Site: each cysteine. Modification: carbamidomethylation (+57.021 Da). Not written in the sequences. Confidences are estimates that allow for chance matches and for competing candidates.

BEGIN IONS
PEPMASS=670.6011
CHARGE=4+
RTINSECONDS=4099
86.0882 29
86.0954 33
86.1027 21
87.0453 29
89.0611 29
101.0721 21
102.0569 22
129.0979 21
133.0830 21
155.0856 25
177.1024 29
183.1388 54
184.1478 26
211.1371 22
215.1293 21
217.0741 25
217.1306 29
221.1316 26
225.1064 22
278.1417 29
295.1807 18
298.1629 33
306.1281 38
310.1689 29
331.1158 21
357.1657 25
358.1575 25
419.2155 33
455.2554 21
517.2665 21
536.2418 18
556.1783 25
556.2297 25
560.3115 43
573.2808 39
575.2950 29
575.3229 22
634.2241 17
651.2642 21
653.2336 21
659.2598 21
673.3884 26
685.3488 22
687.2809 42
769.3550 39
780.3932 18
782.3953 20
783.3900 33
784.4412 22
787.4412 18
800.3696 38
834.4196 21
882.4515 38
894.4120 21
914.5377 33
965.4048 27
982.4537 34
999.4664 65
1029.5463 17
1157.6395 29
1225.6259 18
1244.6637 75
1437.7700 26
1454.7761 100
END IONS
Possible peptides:
1. DENNTLIQALIPISQDLQIHIYK | fairly high, 90%
Modified residues: none | Chemical formula: C120H195N31O38 | Monoisotopic mass: 2678.4279 Da | Error: -19.6 ppm | Explained intensity: 35% | Bond coverage: 12 of 22 | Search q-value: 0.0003 | Neutral mass: 2678.375 Da
Marked peaks: y12 = 1454.7761, y10 = 1244.6637, b9 = 999.4664, y4 = 560.3115, b6 = 687.2809, b7 = 800.3696, b9-NH3 = 982.4537, imm L/I = 86.0954, y7 = 914.5377, y2 = 310.1689, y9 = 1157.6395, y12-NH3 = 1437.7700, y5 = 673.3884, y13++ = 784.4412, a3 = 331.1158, b11 = 1225.6259, y8 = 1029.5463

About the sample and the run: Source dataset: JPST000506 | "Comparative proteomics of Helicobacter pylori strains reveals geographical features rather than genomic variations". The sample: organism: Helicobacter pylori. The proteins had been digested by trypsin.